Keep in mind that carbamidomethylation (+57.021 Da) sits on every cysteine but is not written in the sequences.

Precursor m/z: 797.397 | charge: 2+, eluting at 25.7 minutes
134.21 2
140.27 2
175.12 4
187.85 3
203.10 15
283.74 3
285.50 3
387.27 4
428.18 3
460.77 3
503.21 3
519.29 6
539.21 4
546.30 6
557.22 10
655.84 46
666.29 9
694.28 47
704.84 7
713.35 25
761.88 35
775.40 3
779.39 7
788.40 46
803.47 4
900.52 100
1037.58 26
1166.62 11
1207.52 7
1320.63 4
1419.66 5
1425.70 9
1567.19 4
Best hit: APDGSEHPSSLELVR (confidence 99%)
Formula: C67H108N20O25
Matched intensity: 86%
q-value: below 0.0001
Residues the ladder does not order: G4-S5, S9-E12, L13-V14
Matched peaks: 900.52 -> y8, 694.28 -> b7, 788.40 -> precursor-H2O^2+, 655.84 -> y12^2+, 761.88 -> y14^2+, 1037.58 -> y9, 713.35 -> y13^2+, 1166.62 -> y10, 557.22 -> b6, 666.29 -> a7, 1425.70 -> y13, 704.84 -> y13-NH3^2+, 1207.52 -> b12, 519.29 -> y9^2+, 803.47 -> y7, 175.12 -> y1, 387.27 -> y3, 539.21 -> b6-H2O, 428.18 -> b5

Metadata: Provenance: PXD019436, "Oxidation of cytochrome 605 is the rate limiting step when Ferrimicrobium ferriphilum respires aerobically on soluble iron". Sampled organism(s): Ferrimicrobium acidiphilum DSM 19497. Recorded for this sample: strain: DSM 19497; material: cells. Enzyme used for proteolysis: trypsin. The fragmentation method was HCD, and the measurements were made on Orbitrap Fusion.